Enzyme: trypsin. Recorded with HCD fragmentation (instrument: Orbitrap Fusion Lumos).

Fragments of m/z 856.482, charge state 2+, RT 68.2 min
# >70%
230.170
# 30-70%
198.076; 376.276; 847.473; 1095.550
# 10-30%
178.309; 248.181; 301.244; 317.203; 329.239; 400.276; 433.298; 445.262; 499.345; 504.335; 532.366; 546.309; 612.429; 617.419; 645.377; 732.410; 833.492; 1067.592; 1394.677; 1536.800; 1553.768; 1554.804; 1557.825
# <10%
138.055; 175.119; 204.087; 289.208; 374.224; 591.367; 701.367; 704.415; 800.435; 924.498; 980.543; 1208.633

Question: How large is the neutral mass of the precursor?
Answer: Using (m/z − 1.00728) × 2, the mass is 1710.949 Da.

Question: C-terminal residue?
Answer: K (lysine).

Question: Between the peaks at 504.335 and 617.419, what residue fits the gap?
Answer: The spacing comes out at 113.084. That corresponds to leucine or isoleucine (L/I), residue mass 113.084.

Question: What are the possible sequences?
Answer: [TMT6plex]-GSATVSFTDLQK[TMT6plex] - very likely

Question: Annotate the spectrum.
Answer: tag ion 230.170; y1 376.276; b9 1095.550; precursor-H2O++ 847.473; y3 617.419; b4 546.309; y7 1067.592; b5 645.377; b3 445.262; b6 732.410; y5 833.492; y2 504.335; a6 704.415; b2 374.224; b10 1208.633